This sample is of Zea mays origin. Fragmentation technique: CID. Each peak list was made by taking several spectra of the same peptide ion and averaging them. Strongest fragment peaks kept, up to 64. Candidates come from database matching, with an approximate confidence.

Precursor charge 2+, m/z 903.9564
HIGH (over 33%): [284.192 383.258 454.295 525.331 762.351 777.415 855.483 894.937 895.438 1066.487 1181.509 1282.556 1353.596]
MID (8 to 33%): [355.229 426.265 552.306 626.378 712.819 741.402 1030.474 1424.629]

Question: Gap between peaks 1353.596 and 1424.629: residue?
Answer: Observed difference: 71.033. Matching residue: alanine (A). Residue mass: 71.037.

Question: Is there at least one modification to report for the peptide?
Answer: Yes, it carries carbamidomethylation on C9.

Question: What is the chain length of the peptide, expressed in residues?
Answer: A total of 16 residues.

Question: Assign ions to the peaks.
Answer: 552.31 is y4; 777.42 is y6; 1066.49 is y8; 1181.51 is y9; 1282.56 is y10; 1353.60 is y11; 1424.63 is y12; 712.82 is y12++; 762.35 is y13++; 284.19 is b3; 383.26 is b4; 454.30 is b5; 525.33 is b6; 626.38 is b7; 741.40 is b8; 1030.47 is b10; 894.94 is parent-H2O++; 895.44 is parent-NH3++; 355.23 is internal-LVAA

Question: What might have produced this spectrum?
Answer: GLLVAATDC(+57.02)EPQYITR
Conf.: 0.99

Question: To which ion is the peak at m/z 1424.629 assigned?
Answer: The signal at m/z 1424.629 is annotated y12: the last 12 residues (AATDCEPQYITR), charge 1+.

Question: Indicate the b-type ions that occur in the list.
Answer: b3, b4, b5, b6, b7, b8 and b10.